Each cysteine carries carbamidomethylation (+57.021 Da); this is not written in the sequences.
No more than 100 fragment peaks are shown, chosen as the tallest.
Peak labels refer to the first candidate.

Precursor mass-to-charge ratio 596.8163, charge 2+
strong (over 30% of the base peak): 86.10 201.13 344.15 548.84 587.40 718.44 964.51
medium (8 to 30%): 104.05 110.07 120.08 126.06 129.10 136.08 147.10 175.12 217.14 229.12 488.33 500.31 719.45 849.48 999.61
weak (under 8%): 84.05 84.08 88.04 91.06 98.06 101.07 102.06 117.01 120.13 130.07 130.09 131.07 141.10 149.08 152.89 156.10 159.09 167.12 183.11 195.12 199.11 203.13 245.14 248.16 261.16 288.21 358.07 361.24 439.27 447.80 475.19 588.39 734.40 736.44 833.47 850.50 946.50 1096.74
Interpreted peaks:
  175.12 y1 +R
  288.21 y2 +L
  488.33 y4 +SL
  587.40 y5 +V
  718.44 y6 +M
  849.48 y7 +M
  964.51 y8 +D
  229.12 b2 +DI
  344.15 b3 +D
  475.19 b4 +M
  946.50 y8-H2O
  88.04 a1
  201.13 a2
  86.10 imm(L/I)
  104.05 imm(M)
Leading candidate: DIDMMVSLLR
ID confidence: very strong
Runners-up: none found
Modifications: none
Molecular formula: C50H89N13O16S2
Mass error: +15.8 ppm
Matched intensity: 55%
Cleavages seen: 7 of 9
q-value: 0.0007
Peptide ends: one end was not made by the enzyme
Order taken from the database: D1-I2, S7-L8

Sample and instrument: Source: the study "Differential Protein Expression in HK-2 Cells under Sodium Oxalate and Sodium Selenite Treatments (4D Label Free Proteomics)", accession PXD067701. Source organism: Homo sapiens. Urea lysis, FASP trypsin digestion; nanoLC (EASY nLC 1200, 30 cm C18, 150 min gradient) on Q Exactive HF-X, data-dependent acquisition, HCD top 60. The sample: strain: HK-2; material: cells; treatment: sodium oxalate. Proteolysis: trypsin. Dissociation method: HCD.